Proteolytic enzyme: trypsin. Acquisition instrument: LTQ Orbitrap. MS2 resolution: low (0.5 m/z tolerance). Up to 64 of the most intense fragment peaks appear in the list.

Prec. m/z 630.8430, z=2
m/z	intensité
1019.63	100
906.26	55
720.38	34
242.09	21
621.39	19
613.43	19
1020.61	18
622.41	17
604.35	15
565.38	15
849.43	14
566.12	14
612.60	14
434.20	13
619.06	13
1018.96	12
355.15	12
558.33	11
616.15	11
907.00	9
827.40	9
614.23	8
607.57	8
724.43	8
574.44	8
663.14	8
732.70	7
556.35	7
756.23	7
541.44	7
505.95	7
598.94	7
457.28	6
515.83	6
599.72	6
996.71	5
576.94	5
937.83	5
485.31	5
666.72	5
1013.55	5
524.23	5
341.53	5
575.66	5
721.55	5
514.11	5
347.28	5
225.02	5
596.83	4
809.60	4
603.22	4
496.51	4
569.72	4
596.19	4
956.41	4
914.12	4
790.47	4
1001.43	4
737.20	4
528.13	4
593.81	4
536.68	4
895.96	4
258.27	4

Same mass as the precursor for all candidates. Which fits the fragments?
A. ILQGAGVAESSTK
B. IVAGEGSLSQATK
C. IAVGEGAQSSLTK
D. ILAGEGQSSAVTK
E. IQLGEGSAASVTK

Choose E, IQLGEGSAASVTK. Compare the matched b and y ions: 7 for A, 4 for B, 4 for C, 9 for D and 15 for E.

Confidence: secure
Peak annotations: b2-NH3 = 225.02 | b2 = 242.09 | y3 = 347.28 | b3 = 355.15 | y4 = 434.20 | b5-NH3 = 524.23 | y6-H2O = 558.33 | y12-H2O²⁺ = 565.38 | y12²⁺ = 574.44 | y8 = 720.38 | y8 iso1 = 721.55 | b9 = 827.40 | y9 = 849.43 | y10 = 906.26 | y11-H2O = 1001.43 | b11 = 1013.55 | y11 = 1019.63 | y11 iso1 = 1020.61